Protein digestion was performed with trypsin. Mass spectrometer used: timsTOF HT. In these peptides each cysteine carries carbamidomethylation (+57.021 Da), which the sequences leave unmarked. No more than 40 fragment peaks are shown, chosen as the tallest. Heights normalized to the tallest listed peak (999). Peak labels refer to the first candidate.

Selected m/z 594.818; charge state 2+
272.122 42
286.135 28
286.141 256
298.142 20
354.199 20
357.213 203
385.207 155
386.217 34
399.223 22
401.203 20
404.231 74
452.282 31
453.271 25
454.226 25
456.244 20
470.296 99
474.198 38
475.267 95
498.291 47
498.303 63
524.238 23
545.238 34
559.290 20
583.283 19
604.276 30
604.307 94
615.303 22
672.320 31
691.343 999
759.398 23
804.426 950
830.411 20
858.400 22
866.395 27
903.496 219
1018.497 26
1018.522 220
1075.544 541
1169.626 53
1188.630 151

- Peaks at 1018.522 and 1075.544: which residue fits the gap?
  The match is glycine (G): gap 57.022, residue mass 57.021.

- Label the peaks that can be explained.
  - 691.343: y6
- 804.426: y7
- 1075.544: y10
- 286.141: b3
- 1018.522: y9
- 903.496: y8
- 357.213: a4
- 385.207: b4
- 1188.630: parent
- 470.296: a5
- 475.267: y4
- 604.307: y5
- 404.231: y3
- 498.291: b5
- 272.122: int(GDV)
- 474.198: int(SEAW)
- 386.217: y3-H2O
- 401.203: int(ISEA)

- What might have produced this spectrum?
  IGDVISEAWAK
Assignment confidence: very strong

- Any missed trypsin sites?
  The peptide contains none.

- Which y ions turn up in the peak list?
  y3, y4, y5, y6, y7, y8, y9 and y10.